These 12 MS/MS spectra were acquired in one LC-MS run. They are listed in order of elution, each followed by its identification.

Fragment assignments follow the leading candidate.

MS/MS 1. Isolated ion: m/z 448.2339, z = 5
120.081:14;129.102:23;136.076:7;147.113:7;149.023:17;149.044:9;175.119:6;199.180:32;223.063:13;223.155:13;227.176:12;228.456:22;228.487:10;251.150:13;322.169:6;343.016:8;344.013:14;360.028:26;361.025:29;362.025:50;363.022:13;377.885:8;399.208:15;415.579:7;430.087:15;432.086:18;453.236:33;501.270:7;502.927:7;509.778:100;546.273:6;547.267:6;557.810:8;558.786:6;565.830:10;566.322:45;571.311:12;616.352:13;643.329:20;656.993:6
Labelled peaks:
| m/z | ion |
|---|---|
| 175.12 | y1 +R |
| 399.21 | y3 +HS |
| 546.27 | y4 +F |
| 643.33 | y5 +P |
| 322.17 | y5(2+) |
| 251.15 | b2 +HL |
| 571.31 | b12(2+) |
| 223.16 | a2 |
| 120.08 | imm. F |
Ranked matches:
#1 HLGGAGQGPRPLHSGTAPFHSR: high, 90%

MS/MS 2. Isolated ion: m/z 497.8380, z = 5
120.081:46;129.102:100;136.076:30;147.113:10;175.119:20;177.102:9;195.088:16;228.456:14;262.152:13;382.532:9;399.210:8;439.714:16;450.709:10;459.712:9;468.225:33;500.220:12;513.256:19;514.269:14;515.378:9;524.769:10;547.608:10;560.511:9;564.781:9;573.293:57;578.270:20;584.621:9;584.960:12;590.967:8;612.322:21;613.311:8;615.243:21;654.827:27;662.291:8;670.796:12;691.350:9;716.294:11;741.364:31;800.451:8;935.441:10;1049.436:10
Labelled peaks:
| m/z | ion |
|---|---|
| 175.12 | y1 +R |
| 262.15 | y2 +S |
| 399.21 | y3 +H |
| 513.26 | y4 +N |
| 612.32 | y5 +V |
| 741.36 | y6 +E |
| 439.71 | y7(2+) +H |
| 935.44 | y8 +G |
| 468.23 | y8(2+) |
| 524.77 | y9(2+) +L |
| 573.29 | y10(2+) +P |
| 382.53 | y10(3+) |
| 654.83 | y11(2+) +Y |
| 547.61 | y14(3+) +GFK |
| 500.22 | b4 |
| 615.24 | b5 +D |
| 716.29 | b6 +T |
| 1049.44 | b9 +EGF |
| 670.80 | b11(2+) +KY |
| 459.71 | y8-17(2+) |
| 564.78 | y10-17(2+) |
| 662.29 | b11-17(2+) |
| 195.09 | internal GH |
| 120.08 | imm. F |
| 136.08 | imm. Y |
Ranked matches:
#1 DNRNDTEGFKYPLGHEVNHSR: very high, 99%

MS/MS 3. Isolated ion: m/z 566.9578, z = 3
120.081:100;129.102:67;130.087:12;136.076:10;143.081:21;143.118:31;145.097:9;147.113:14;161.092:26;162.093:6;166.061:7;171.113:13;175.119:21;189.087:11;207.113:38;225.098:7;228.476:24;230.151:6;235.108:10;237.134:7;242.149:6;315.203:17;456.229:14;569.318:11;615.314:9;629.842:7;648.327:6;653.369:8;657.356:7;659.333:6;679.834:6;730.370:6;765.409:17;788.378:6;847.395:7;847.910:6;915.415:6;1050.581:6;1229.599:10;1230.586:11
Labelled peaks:
| m/z | ion |
|---|---|
| 175.12 | y1 +R |
| 456.23 | y4 +GHS |
| 569.32 | y5 +L |
| 679.83 | y12(2+) |
| 171.11 | b2 +GI |
| 242.15 | b3 +A |
| 765.41 | y7-17 |
| 143.12 | a2 |
Ranked matches:
#1 GIAVM(+15.99)DKEGNVLGHSR: high, 90%
Looks chimeric with: STFSFSM(+15.99)TKPSEKESEQPAK/4 at m/z 566.27, with y1 147.11, b2 189.09, y3 315.20, y6 659.33, y7 788.38, y11 1229.60

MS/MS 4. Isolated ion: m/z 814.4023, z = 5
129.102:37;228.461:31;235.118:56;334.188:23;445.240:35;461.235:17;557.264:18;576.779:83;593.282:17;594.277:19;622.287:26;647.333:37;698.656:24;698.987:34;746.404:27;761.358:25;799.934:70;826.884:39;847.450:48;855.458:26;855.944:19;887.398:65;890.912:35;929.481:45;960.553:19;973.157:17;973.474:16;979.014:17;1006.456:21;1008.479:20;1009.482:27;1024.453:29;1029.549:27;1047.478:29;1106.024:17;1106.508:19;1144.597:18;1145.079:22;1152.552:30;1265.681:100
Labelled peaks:
| m/z | ion |
|---|---|
| 461.24 | y4 |
| 647.33 | y6 +SV |
| 746.40 | y7 +V |
| 847.45 | y8 +T |
| 1265.68 | y12 |
| 799.93 | y15(2+) +PHV |
| 929.48 | y17(2+) +MQ |
| 979.01 | y18(2+) +V |
| 1029.55 | y19(2+) +T |
| 1144.60 | y21(2+) +TE |
| 887.40 | b8 |
| 1024.45 | b9 +H |
| 1152.55 | b10 +K |
| 576.78 | b10(2+) |
| 761.36 | b14(2+) |
| 826.88 | b15(2+) +M |
| 890.91 | b16(2+) +Q |
| 594.28 | b16(3+) |
| 1106.02 | b20(2+) |
| 129.10 | y1-18 |
| 855.46 | y16-17(2+) |
| 1006.46 | b9-18 |
| 1047.48 | b19-18(2+) |
| 235.12 | internal PH |
| 334.19 | internal PHV |
Ranked matches:
#1 SAGDRWVDHKPASNMQTETVMQPHVPHAITVSVANEK: high, 90%

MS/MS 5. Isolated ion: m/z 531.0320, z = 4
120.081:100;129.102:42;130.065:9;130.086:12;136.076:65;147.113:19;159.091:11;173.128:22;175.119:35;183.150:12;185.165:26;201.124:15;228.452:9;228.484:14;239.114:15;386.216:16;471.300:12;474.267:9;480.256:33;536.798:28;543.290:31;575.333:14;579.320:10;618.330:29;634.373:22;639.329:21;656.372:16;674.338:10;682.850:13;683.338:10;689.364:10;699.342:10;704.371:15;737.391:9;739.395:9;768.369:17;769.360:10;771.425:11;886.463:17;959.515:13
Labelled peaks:
| m/z | ion |
|---|---|
| 175.12 | y1 +R |
| 471.30 | y4 +KAP |
| 634.37 | y5 +Y |
| 771.43 | y6 +H |
| 386.22 | y6(2+) |
| 480.26 | y8(2+) +ST |
| 536.80 | y9(2+) +L |
| 618.33 | y10(2+) +Y |
| 682.85 | y11(2+) +E |
| 201.12 | b2 +LS |
| 543.29 | b5 +RAD |
| 656.37 | b6 +L |
| 886.46 | b8 +TE |
| 674.34 | y11-17(2+) |
| 173.13 | a2 |
| 239.11 | internal TH |
| 136.08 | imm. Y |
Ranked matches:
#1 LSRADLTEYLSTHYKAPR: very high, 99%

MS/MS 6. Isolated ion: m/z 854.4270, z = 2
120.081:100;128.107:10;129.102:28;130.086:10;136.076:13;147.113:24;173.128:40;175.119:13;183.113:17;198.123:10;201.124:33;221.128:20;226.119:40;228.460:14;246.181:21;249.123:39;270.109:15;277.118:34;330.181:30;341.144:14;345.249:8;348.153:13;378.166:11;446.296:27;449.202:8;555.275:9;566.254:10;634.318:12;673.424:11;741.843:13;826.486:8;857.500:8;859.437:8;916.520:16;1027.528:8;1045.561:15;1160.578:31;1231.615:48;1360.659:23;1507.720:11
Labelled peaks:
| m/z | ion |
|---|---|
| 147.11 | y1 +K |
| 246.18 | y2 +V |
| 345.25 | y3 +V |
| 446.30 | y4 +T |
| 673.42 | y6 +NI |
| 1160.58 | y10 |
| 1231.62 | y11 +A |
| 1360.66 | y12 +E |
| 1507.72 | y13 +F |
| 201.12 | b2 +VT |
| 129.10 | y1-18 |
| 130.09 | y1-17 |
| 183.11 | b2-18 |
| 330.18 | b3-18 |
| 173.13 | a2 |
| 221.13 | internal TF-28 |
| 249.12 | internal TF |
| 277.12 | internal FE |
| 348.15 | internal FEA |
| 378.17 | internal TFE |
| 449.20 | internal TFEA |
| 120.08 | imm. F |
Ranked matches:
#1 VTFEADENENITVVK: very high, 99%

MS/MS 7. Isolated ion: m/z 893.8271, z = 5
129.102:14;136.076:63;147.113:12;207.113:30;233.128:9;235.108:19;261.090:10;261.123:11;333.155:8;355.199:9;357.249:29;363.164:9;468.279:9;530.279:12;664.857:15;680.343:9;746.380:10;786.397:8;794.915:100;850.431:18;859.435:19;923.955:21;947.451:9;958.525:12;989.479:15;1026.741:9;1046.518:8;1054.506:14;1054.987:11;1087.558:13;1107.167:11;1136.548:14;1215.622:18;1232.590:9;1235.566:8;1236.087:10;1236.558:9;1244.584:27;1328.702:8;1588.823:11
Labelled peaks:
| m/z | ion |
|---|---|
| 147.11 | y1 +K |
| 357.25 | y3 +PL |
| 958.53 | y9 |
| 1087.56 | y10 +E |
| 1215.62 | y11 +Q |
| 1328.70 | y12 +L |
| 664.86 | y12(2+) |
| 746.38 | y13(2+) +Y |
| 1588.82 | y14 +P |
| 794.92 | y14(2+) |
| 530.28 | y14(3+) |
| 859.44 | y15(2+) +E |
| 923.96 | y16(2+) +E |
| 989.48 | y17(2+) +M |
| 235.11 | b2 +YA |
| 363.16 | b3 +Q |
| 680.34 | b6 +GFL |
| 1136.55 | b20(2+) |
| 1244.58 | b22(2+) +SE |
| 129.10 | y1-18 |
| 468.28 | y5-17 |
| 786.40 | y14-17(2+) |
| 850.43 | y15-18(2+) |
| 207.11 | a2 |
| 233.13 | internal PY-28 |
| 261.09 | internal EM |
| 261.12 | internal PY |
| 333.16 | internal QGF |
| 355.20 | internal PEK |
| 136.08 | imm. Y |
Ranked matches:
#1 YAQGFLPEKLPQQDHTTTTDSEMEEPYLQESKEEGAPLK: high, 90%

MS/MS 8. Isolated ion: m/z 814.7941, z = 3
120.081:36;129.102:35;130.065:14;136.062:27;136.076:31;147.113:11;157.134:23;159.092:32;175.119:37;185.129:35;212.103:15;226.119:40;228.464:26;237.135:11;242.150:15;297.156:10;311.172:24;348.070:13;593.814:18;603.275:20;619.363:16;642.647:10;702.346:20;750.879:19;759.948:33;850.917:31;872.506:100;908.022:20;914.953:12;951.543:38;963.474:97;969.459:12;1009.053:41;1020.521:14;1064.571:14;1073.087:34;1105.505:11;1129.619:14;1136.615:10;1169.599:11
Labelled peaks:
| m/z | ion |
|---|---|
| 175.12 | y1 +R |
| 619.36 | y10(2+) |
| 759.95 | y13(2+) +PAL |
| 872.51 | y15(2+) +PQ |
| 908.02 | y16(2+) +A |
| 951.54 | y17(2+) +S |
| 1009.05 | y18(2+) +D |
| 1073.09 | y19(2+) +Q |
| 1129.62 | y20(2+) +L |
| 185.13 | b2 +AL |
| 1064.57 | y19-17(2+) |
| 157.13 | a2 |
| 226.12 | internal PQ |
| 242.15 | internal LQ |
| 297.16 | internal APQ |
| 120.08 | imm. F |
Ranked matches:
#1 ALLQDSAPQPALPQVQIPFPRR: high, 90%

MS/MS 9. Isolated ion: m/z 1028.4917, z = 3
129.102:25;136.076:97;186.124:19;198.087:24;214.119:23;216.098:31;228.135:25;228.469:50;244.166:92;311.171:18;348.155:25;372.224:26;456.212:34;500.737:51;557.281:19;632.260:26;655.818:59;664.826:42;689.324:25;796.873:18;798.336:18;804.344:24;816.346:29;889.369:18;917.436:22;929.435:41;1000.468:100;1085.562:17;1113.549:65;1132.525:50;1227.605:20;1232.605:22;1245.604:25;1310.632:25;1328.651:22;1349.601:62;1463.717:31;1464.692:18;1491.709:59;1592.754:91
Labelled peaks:
| m/z | ion |
|---|---|
| 244.17 | y2 +PK |
| 689.32 | y6 |
| 804.34 | y7 +D |
| 917.44 | y8 +L |
| 1132.53 | y10 +SQ |
| 1245.60 | y11 +L |
| 1592.75 | y14 +PSY |
| 796.87 | y14(2+) |
| 632.26 | b6 |
| 816.35 | b8 +PS |
| 929.44 | b9 +L |
| 1000.47 | b10 +A |
| 500.74 | b10(2+) |
| 1113.55 | b11 +L |
| 557.28 | b11(2+) |
| 1227.61 | b12 +N |
| 1328.65 | b13 +T |
| 664.83 | b13(2+) |
| 1491.71 | b14 +Y |
| 129.10 | y1-18 |
| 798.34 | b8-18 |
| 456.21 | b9-18(2+) |
| 1310.63 | b13-18 |
| 655.82 | b13-18(2+) |
| 1085.56 | a11 |
| 1463.72 | a14 |
| 198.09 | internal NT-18 |
| 216.10 | internal NT |
| 228.14 | internal LN |
| 348.16 | internal YPS |
| 136.08 | imm. Y |
Ranked matches:
#1 RDEGSSPSLALNTYPSYLSQLDSWGDPK: very high, 99%

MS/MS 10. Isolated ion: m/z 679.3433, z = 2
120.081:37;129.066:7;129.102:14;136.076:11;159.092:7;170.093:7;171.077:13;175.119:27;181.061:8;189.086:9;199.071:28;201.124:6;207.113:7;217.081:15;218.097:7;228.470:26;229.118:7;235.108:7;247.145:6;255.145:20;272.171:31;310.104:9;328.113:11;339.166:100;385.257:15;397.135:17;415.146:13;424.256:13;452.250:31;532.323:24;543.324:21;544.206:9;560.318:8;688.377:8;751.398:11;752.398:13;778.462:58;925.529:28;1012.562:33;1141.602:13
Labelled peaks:
| m/z | ion |
|---|---|
| 175.12 | y1 +R |
| 272.17 | y2 +P |
| 385.26 | y3 +L |
| 532.32 | y4 +F |
| 778.46 | y6 +VF |
| 925.53 | y7 +F |
| 1012.56 | y8 +S |
| 1141.60 | y9 +E |
| 217.08 | b2 +ES |
| 255.15 | y2-17 |
| 199.07 | b2-18 |
| 328.11 | b3-18 |
| 415.15 | b4-18 |
| 189.09 | a2 |
| 207.11 | internal SF-28 |
| 235.11 | internal SF |
| 247.15 | internal FV |
| 120.08 | imm. F |
Ranked matches:
#1 ESESFVFFLPR: very high, 99%

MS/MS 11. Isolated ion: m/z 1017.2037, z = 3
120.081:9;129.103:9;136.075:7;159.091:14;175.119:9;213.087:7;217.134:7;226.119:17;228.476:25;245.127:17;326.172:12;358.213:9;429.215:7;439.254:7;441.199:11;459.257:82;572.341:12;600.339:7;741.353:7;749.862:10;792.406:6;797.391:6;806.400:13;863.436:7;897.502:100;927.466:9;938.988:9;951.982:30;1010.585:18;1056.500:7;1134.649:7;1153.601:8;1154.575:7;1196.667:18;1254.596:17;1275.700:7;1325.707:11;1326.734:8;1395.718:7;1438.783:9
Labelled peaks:
| m/z | ion |
|---|---|
| 459.26 | y4 |
| 572.34 | y5 +L |
| 897.50 | y8 +PDI |
| 1010.59 | y9 +I |
| 1196.67 | y10 +W |
| 1325.71 | y11 +E |
| 1438.78 | y12 +I |
| 1056.50 | b10 |
| 1254.60 | b12 +PT |
| 749.86 | b14(2+) +PF |
| 806.40 | b15(2+) +I |
| 741.35 | b14-17(2+) |
| 797.39 | b15-18(2+) |
| 129.10 | a2 |
| 213.09 | internal PD |
| 217.13 | internal PF-28 |
| 226.12 | internal PQ |
| 245.13 | internal PF |
| 326.17 | internal IPD |
| 358.21 | internal PFI |
| 429.22 | internal IEW |
| 439.25 | internal IPDI |
| 600.34 | internal PFIIE |
| 120.08 | imm. F |
| 159.09 | imm. W |
Ranked matches:
#1 VGNTSPDQKEPTPFIIEWIPDILPQSK: high, 90%

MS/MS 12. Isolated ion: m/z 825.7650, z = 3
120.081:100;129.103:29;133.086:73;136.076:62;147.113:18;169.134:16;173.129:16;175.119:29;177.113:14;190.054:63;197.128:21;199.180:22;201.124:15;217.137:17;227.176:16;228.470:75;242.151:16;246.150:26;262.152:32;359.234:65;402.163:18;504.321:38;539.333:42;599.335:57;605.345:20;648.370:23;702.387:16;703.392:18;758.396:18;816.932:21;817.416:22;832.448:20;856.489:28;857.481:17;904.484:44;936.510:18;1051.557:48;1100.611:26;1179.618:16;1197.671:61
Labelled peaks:
| m/z | ion |
|---|---|
| 175.12 | y1 +R |
| 262.15 | y2 +S |
| 856.49 | y8 |
| 1100.61 | y10 +PF |
| 1197.67 | y11 +P |
| 599.34 | y11(2+) |
| 190.05 | b1 +(+42.01)-M(+15.99) |
| 120.08 | imm. F |
Ranked matches:
#1 (+42.01)-M(+15.99)FPVFPCTLLAPPFPVLGLDSR: high, 90%

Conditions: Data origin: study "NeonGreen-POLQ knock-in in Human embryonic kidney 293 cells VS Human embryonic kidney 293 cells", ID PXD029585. Sample species: Homo sapiens. Enzyme used for proteolysis: trypsin. Instrument = Orbitrap Exploris 480; fragmentation = HCD.